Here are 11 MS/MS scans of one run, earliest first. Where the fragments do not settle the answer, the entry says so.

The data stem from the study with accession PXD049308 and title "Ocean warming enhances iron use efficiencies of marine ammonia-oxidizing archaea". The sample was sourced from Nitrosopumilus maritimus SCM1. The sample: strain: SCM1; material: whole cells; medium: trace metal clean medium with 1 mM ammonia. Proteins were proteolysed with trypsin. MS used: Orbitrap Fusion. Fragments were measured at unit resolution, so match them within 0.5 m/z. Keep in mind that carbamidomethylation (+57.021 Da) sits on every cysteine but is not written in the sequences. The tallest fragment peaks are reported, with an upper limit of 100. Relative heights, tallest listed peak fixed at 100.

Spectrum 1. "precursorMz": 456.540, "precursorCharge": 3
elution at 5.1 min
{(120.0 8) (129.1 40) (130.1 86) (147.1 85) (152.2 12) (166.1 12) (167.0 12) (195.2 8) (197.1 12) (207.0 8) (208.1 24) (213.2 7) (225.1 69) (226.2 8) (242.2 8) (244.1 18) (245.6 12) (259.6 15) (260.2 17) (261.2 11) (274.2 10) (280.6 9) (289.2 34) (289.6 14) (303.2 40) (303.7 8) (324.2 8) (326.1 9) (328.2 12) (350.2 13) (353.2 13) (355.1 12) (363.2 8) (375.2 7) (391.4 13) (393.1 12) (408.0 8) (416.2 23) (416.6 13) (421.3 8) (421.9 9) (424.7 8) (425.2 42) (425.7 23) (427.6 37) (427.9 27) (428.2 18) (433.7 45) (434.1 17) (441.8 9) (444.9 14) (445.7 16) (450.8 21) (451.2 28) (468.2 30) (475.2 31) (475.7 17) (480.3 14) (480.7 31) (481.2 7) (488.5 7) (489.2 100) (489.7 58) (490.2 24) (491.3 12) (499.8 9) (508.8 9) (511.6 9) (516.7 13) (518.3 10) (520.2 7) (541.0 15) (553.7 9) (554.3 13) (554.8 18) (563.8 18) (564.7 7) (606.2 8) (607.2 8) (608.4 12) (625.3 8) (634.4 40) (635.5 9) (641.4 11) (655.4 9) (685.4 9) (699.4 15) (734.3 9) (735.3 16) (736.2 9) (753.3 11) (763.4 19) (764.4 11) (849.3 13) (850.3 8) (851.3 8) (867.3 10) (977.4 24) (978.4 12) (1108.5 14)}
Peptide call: SHQDHEDQMIK
Confidence: 0.99
Modifications: none
Assignments: 129.1 = y1-H2O; 130.1 = y1-NH3; 147.1 = y1; 197.1 = a2; 207.0 = b2-H2O; 225.1 = b2; 242.2 = y2-H2O; 260.2 = y2; 303.2 = b5++; 353.2 = b3; 408.0 = b10+++; 425.2 = b7++; 427.6 = y10+++; 468.2 = b4; 489.2 = b8++; 554.8 = b9++; 634.4 = y5; 635.5 = y5 13C; 734.3 = b6; 763.4 = y6; 764.4 = y6 13C; 849.3 = b7; 850.3 = b7 13C; 977.4 = b8; 978.4 = b8 13C; 1108.5 = b9

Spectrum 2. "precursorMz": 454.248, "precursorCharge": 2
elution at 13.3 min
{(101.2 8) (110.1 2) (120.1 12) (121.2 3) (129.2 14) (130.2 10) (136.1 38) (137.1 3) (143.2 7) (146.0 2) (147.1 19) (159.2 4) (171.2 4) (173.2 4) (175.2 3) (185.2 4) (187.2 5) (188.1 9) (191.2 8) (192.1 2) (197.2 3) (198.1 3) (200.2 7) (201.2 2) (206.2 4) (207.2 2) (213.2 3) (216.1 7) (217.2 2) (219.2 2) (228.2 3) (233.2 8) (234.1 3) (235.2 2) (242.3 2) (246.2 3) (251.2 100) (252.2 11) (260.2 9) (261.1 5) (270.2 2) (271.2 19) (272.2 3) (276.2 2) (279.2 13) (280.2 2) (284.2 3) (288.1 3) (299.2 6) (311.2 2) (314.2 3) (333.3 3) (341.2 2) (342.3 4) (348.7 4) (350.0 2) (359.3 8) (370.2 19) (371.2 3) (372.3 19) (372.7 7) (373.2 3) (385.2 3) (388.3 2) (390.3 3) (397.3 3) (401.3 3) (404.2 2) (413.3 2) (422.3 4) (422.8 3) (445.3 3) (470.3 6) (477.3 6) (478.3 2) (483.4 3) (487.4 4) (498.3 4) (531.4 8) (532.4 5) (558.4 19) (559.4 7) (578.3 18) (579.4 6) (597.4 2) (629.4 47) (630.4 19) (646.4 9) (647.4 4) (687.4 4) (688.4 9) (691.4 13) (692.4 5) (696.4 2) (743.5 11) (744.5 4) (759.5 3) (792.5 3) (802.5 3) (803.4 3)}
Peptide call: DYAAQVIK
Confidence: 0.99
Modifications: none
Assignments: 129.2 = y1-H2O; 136.1 = imm(Y); 147.1 = y1; 251.2 = a2; 260.2 = y2; 279.2 = b2; 342.3 = y3-NH3; 359.3 = y3; 470.3 = y4-NH3; 487.4 = y4; 558.4 = y5; 559.4 = y5 13C; 629.4 = y6; 630.4 = y6 13C; 743.5 = b7-H2O; 792.5 = y7

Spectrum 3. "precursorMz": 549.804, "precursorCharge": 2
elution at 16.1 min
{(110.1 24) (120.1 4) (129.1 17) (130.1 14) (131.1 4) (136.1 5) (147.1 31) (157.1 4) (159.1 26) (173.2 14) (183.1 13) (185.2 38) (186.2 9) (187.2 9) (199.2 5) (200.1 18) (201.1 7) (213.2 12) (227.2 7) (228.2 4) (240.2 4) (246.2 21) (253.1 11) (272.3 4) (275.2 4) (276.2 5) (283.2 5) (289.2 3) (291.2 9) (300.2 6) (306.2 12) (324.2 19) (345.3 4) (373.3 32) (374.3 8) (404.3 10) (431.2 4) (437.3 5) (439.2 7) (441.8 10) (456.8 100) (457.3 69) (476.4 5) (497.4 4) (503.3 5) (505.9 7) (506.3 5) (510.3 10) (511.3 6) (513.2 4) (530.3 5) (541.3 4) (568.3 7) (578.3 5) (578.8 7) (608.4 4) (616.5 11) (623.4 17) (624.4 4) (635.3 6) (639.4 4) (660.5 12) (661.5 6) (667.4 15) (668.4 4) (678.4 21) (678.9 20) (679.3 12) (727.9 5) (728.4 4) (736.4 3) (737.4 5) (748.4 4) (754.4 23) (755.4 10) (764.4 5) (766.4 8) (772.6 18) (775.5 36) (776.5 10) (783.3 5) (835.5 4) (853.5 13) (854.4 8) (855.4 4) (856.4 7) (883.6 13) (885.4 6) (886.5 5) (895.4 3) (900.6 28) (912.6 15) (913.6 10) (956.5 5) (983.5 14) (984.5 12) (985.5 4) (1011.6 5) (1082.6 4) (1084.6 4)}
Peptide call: SVHDALMVVK
Confidence: 0.99
Modifications: none
Assignments: 110.1 = imm(H); 129.1 = y1-H2O; 147.1 = y1; 159.1 = a2; 187.2 = b2; 246.2 = y2; 306.2 = b3-H2O; 324.2 = b3; 345.3 = y3; 439.2 = b4; 456.8 = y8++; 476.4 = y4; 506.3 = y9++; 510.3 = b5; 623.4 = b6; 624.4 = b6 13C; 660.5 = y6; 661.5 = y6 13C; 736.4 = b7-H2O; 754.4 = b7; 755.4 = b7 13C; 775.5 = y7; 776.5 = y7 13C; 835.5 = b8-H2O; 853.5 = b8; 854.4 = b8 13C; 912.6 = y8; 913.6 = y8 13C; 1011.6 = y9

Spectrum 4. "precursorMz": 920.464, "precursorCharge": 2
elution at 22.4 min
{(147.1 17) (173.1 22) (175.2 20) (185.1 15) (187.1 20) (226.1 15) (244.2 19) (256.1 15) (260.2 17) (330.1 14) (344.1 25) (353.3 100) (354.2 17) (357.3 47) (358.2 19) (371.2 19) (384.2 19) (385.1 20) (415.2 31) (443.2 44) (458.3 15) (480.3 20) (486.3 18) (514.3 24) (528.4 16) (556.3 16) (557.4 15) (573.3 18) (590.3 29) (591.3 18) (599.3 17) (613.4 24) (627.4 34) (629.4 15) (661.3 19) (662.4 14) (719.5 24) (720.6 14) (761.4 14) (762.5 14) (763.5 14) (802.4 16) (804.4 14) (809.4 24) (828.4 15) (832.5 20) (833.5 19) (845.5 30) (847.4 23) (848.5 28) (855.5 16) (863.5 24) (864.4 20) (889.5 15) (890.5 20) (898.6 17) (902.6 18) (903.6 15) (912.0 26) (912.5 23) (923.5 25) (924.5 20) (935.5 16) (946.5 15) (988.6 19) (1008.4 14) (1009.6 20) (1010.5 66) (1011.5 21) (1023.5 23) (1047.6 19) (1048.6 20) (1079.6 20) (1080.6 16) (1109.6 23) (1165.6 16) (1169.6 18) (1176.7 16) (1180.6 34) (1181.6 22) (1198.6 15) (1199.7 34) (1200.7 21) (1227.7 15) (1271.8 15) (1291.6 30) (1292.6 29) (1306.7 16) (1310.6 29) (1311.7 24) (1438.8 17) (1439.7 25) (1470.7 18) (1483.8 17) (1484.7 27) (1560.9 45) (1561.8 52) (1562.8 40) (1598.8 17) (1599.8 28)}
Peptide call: KIDEQFAYSETGNPLK
Confidence: 0.90
Modifications: none
Assignments: 147.1 = y1; 260.2 = y2; 357.3 = y3 or b3; 458.3 = a4; 486.3 = b4; 528.4 = y5; 629.4 = y6; 761.4 = b6; 804.4 = a7; 832.5 = b7; 845.5 = y8; 1008.4 = y9; 1079.6 = y10; 1080.6 = y10 13C; 1483.8 = y13 or b13; 1598.8 = y14

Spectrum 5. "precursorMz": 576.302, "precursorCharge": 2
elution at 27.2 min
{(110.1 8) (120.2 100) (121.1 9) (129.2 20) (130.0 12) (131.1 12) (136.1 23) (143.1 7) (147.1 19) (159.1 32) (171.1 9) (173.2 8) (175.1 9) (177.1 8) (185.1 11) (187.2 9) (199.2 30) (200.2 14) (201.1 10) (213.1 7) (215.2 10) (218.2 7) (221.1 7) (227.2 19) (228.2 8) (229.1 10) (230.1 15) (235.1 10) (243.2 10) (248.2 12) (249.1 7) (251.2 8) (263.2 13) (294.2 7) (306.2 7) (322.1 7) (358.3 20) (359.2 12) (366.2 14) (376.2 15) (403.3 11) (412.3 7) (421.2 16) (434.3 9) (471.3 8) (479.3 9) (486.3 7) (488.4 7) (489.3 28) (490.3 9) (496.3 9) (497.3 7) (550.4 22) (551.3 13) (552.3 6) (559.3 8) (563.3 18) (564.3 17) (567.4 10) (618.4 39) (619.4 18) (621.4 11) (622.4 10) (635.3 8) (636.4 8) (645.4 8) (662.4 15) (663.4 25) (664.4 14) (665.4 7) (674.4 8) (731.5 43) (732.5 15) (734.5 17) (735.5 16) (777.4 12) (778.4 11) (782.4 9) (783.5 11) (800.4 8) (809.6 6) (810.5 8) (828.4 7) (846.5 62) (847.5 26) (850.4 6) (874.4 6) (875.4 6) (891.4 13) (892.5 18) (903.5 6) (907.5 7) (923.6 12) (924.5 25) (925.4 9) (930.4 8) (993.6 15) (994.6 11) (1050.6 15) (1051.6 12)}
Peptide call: TGFDLEIQTK
Confidence: 0.99
Modifications: none
Assignments: 120.2 = imm(F); 129.2 = y1-H2O; 131.1 = a2; 147.1 = y1; 159.1 = b2; 230.1 = y2-H2O; 248.2 = y2; 306.2 = b3; 358.3 = y3-H2O; 366.2 = y6++; 376.2 = y3; 403.3 = b4-H2O; 421.2 = b4; 471.3 = y4-H2O; 489.3 = y4; 490.3 = y4 13C; 567.4 = precursor-H2O++; 618.4 = y5; 619.4 = y5 13C; 645.4 = b6-H2O; 663.4 = b6; 664.4 = b6 13C; 731.5 = y6; 732.5 = y6 13C; 828.4 = y7-H2O; 846.5 = y7; 847.5 = y7 13C; 993.6 = y8; 994.6 = y8 13C; 1050.6 = y9; 1051.6 = y9 13C

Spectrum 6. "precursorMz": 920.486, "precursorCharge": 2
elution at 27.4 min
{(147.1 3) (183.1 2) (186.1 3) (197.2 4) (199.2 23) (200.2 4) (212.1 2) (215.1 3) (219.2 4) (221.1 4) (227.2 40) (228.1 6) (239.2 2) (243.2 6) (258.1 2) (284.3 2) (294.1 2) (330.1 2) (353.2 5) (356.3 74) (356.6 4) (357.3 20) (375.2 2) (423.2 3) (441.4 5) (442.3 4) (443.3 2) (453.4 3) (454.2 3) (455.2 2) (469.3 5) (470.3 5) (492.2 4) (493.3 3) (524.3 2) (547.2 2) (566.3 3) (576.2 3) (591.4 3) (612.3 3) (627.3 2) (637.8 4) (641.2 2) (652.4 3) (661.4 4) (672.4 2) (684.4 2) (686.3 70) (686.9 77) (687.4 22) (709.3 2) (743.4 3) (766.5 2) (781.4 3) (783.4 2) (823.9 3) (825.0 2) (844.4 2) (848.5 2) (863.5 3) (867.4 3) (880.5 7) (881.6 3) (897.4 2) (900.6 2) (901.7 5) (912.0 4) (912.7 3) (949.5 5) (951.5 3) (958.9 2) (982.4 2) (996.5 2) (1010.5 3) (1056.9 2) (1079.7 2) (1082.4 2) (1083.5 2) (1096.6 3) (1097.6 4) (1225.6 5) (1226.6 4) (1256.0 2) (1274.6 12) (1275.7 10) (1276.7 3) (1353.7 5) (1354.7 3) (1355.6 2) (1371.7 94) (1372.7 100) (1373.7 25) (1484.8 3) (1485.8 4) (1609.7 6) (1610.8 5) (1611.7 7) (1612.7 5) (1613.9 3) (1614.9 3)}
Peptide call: IIEIPPVETQEVSEEK
Confidence: 0.99
Modifications: none
Assignments: 147.1 = y1; 199.2 = a2; 227.2 = b2; 356.3 = b3; 441.4 = a4; 469.3 = b4; 492.2 = y4; 566.3 = b5; 591.4 = y5; 637.8 = y11++; 686.3 = y12++; 848.5 = y7; 863.5 = a8; 949.5 = y8; 1274.6 = y11; 1275.7 = y11 13C; 1353.7 = y12-H2O; 1371.7 = y12; 1372.7 = y12 13C; 1484.8 = y13

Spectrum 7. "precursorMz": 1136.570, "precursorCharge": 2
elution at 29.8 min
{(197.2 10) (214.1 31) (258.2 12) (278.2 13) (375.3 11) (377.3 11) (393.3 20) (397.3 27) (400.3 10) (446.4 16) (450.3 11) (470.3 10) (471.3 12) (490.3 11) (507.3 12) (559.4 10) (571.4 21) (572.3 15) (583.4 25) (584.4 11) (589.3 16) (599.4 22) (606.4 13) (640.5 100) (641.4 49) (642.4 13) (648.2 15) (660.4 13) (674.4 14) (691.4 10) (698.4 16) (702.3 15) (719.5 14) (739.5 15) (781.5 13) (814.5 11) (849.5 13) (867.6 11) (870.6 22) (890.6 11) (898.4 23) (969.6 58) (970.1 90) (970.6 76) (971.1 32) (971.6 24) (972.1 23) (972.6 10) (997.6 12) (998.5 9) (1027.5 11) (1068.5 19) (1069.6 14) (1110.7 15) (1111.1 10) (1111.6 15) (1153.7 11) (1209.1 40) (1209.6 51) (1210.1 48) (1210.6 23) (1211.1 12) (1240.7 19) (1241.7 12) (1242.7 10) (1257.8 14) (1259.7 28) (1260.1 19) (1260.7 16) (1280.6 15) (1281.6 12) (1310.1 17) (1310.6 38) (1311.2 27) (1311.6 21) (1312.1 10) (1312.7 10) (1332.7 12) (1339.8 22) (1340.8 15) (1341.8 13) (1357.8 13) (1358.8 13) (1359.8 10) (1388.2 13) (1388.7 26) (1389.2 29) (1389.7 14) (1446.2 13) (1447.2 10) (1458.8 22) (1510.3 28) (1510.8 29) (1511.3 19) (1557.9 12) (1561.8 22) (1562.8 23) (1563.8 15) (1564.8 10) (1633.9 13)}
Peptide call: TGSQLEVVSGSAEHGNMLASLGK
Confidence: 0.60
Assignments: 470.3 = b5-NH3; 571.4 = y6-NH3; 599.4 = b6-NH3; 698.4 = b7-NH3; 702.3 = y7-NH3; 719.5 = y7; 814.5 = b8; 890.6 = y9; 1027.5 = y10; 1458.8 = y15; 1557.9 = y16

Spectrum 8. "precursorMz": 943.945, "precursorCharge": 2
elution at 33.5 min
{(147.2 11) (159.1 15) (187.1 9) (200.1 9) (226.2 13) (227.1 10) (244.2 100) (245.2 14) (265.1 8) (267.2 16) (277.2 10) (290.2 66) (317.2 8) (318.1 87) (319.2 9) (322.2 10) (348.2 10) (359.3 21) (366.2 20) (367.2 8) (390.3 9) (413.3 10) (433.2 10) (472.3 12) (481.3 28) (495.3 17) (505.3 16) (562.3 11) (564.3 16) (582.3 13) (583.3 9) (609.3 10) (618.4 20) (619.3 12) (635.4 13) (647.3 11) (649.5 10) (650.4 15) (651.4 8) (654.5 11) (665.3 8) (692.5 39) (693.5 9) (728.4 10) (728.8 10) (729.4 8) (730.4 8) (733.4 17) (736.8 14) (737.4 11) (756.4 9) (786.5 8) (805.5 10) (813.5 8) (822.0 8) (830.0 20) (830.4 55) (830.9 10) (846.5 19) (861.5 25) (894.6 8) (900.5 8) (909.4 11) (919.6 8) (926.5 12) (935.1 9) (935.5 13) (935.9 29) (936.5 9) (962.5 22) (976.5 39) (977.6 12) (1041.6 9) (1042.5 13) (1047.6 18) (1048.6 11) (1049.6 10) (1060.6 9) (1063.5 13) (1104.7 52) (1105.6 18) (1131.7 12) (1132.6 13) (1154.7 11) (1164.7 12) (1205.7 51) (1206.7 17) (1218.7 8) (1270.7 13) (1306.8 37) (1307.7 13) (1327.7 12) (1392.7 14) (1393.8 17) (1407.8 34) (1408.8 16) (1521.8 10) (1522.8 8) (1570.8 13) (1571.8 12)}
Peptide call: VEHENFADVLDLDQDK
Confidence: 0.99
Modifications: none
Assignments: 147.2 = y1; 348.2 = b3-H2O; 366.2 = b3; 390.3 = y3; 495.3 = b4; 505.3 = y4; 609.3 = b5; 618.4 = y5; 728.4 = a6; 733.4 = y6; 756.4 = b6; 830.0 = y14++; 846.5 = y7; 894.6 = y15++; 935.1 = precursor-H2O++; 1041.6 = b9; 1060.6 = y9; 1131.7 = y10; 1154.7 = b10; 1392.7 = y12; 1521.8 = y13; 1522.8 = y13 13C

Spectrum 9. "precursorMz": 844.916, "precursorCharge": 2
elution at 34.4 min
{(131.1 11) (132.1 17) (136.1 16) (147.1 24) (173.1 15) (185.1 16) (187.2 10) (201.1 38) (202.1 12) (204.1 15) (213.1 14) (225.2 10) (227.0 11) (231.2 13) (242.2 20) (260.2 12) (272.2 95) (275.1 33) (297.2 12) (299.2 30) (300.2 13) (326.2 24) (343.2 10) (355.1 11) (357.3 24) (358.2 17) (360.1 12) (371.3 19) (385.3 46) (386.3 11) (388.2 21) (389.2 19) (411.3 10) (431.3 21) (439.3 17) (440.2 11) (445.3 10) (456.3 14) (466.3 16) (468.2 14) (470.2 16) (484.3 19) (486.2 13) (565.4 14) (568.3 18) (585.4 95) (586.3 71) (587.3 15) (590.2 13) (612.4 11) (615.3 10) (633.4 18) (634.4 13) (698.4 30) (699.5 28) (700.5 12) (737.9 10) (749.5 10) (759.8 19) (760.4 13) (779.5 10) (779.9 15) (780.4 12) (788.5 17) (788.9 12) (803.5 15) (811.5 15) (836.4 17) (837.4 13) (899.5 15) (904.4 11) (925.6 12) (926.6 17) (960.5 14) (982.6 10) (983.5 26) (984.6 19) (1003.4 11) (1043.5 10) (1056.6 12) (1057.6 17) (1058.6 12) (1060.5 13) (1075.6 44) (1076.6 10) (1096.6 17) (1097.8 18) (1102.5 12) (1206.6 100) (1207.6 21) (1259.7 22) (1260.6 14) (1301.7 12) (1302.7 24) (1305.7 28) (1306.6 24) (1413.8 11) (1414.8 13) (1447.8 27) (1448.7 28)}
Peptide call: IQGMYIFGEETSVSK
Confidence: 0.90
Close rivals: NCLDEMNILPNNIK picked at isotope +1, probability 0.05
Modifications: none
Assignments (best match): 136.1 = imm(Y); 147.1 = y1; 225.2 = b2-NH3; 242.2 = b2; 299.2 = b3; 565.4 = a5; 779.5 = y7; 788.5 = y14++; 983.5 = y9; 984.6 = y9 13C; 1096.6 = y10; 1259.7 = y11; 1260.6 = y11 13C; 1447.8 = y13; 1448.7 = y13 13C

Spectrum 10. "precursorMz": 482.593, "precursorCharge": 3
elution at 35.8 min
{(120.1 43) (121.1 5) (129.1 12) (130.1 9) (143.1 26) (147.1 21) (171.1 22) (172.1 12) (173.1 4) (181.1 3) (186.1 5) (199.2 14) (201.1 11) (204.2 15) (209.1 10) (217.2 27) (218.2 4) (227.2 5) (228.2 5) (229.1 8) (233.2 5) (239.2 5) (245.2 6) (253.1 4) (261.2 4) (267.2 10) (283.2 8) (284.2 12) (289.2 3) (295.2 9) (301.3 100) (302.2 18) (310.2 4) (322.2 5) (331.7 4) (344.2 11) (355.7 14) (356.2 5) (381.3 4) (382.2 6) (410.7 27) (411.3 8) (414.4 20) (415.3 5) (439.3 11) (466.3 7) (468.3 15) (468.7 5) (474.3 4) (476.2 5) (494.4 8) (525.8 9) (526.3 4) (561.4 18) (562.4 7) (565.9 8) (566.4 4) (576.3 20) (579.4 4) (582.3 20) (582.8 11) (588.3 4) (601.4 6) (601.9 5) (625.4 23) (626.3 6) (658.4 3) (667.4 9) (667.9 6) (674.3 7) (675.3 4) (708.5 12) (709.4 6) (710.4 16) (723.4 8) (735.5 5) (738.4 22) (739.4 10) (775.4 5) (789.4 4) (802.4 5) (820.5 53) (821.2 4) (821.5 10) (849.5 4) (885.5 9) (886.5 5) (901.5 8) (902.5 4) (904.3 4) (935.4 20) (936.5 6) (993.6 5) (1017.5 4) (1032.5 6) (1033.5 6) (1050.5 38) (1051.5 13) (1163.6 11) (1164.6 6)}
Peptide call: MIAHDGIFFLPGK
Confidence: 0.98
Modifications: none
Assignments: 120.1 = imm(F); 129.1 = y1-H2O; 147.1 = y1; 204.2 = y2; 217.2 = a2; 245.2 = b2; 283.2 = y3-H2O; 284.2 = y3-NH3; 301.3 = y3; 411.3 = y7++; 414.4 = y4; 415.3 = y4 13C; 561.4 = y5; 562.4 = y5 13C; 565.9 = y10++; 601.4 = y11++; 625.4 = b6; 626.3 = b6 13C; 708.5 = y6; 709.4 = y6 13C; 738.4 = b7; 739.4 = b7 13C; 885.5 = b8; 886.5 = b8 13C; 993.6 = y9; 1032.5 = b9

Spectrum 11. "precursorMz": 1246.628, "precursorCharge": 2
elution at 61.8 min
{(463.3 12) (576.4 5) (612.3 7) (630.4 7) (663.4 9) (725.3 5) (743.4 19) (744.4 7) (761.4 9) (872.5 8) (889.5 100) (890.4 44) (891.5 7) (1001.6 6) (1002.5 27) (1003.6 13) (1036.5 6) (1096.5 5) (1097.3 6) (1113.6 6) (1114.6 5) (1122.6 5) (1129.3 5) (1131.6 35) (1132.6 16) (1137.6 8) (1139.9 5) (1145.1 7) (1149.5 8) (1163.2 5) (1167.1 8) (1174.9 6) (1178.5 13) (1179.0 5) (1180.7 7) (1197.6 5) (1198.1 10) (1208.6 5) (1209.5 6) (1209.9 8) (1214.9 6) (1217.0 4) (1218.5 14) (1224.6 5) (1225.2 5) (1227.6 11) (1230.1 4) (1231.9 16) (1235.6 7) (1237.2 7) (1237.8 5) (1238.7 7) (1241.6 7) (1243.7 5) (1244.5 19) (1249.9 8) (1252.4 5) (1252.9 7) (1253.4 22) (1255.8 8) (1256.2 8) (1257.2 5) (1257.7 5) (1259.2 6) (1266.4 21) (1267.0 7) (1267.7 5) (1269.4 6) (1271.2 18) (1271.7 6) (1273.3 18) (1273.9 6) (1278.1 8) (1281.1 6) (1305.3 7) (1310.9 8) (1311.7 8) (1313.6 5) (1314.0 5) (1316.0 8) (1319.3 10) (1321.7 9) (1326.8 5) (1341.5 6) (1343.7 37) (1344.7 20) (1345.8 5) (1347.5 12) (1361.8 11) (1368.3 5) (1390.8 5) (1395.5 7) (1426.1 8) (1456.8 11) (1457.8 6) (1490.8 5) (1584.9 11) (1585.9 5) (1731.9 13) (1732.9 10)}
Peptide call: ETGDSTGIFQIVIEIPESLSNDK
Confidence: 0.99
Modifications: none
Assignments: 463.3 = y4; 576.4 = y5; 630.4 = b7-H2O; 663.4 = y6; 743.4 = b8-H2O; 744.4 = b8-H2O 13C; 761.4 = b8; 872.5 = y8-NH3; 889.5 = y8; 890.4 = y8 13C; 1002.5 = y9; 1003.6 = y9 13C; 1036.5 = b10; 1113.6 = y10-H2O; 1131.6 = y10; 1132.6 = y10 13C; 1149.5 = b11; 1227.6 = y11-NH3; 1343.7 = y12; 1361.8 = b13; 1456.8 = y13; 1457.8 = y13 13C; 1490.8 = b14; 1584.9 = y14; 1731.9 = y15; 1732.9 = y15 13C